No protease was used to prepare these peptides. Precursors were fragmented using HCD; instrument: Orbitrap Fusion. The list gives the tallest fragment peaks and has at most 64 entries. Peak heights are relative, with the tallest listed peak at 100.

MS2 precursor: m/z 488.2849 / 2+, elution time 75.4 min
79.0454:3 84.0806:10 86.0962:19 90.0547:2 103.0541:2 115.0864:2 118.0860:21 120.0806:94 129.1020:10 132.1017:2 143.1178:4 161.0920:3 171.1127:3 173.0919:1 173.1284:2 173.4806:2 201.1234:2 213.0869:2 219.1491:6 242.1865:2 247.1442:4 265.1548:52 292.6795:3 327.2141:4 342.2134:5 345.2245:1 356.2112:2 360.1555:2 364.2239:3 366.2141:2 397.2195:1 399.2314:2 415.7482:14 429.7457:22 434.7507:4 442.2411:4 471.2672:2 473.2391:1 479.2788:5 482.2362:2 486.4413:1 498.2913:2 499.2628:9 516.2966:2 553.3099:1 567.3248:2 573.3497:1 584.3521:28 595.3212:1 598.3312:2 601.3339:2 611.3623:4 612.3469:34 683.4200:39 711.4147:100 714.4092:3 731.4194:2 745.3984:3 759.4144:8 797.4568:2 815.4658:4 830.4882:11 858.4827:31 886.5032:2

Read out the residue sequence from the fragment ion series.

For the precursor at m/z 488.2849 in charge state 2+, the neutral mass is 974.555 Da.

Stepping through the y ions from the C-terminus, beginning from water plus a proton (19.018):
y1 118.0860: +99.0682 = V
y2 265.1548: +147.0688 = F
y3 364.2239: +99.0691 = V
Delta mass, final y ion to intact peptide (MH+): 611.34 = residues left unassigned

b series, read from the N-terminus, beginning at a proton (1.007):
b2 171.1127: +170.1054 = a gap that fits A + V, or G + L/I (order open)
b3 327.2141: +156.1014 = R
b4 442.2411: +115.0270 = D
b5 499.2628: +57.0217 = G
b6 612.3469: +113.0841 = L/I
b7 711.4147: +99.0678 = V
b8 858.4827: +147.0680 = F
Taking water and the last b ion from MH+ leaves 99.07 = V

Result: [170.1054 Da]RDGLVFV, incomplete where a mass is shown. Mass does not tell L from I, so L stands for either.

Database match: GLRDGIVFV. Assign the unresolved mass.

- GL: calculated 170.106, observed 170.1054
Calculated mass 974.555 Da; observed 974.555 Da.

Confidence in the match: 99%
Peak assignments: 86.0962 -> immonium L/I; 118.0860 -> y1; 120.0806 -> immonium F; 143.1178 -> a2; 171.1127 -> b2; 247.1442 -> y2-H2O; 265.1548 -> y2; 327.2141 -> b3; 356.2112 -> b7 2+; 364.2239 -> y3; 429.7457 -> b8 2+; 442.2411 -> b4; 471.2672 -> a5; 479.2788 -> precursor-H2O 2+; 482.2362 -> b5-NH3; 499.2628 -> b5; 584.3521 -> a6; 595.3212 -> b6-NH3; 612.3469 -> b6; 683.4200 -> a7; 711.4147 -> b7; 830.4882 -> a8; 858.4827 -> b8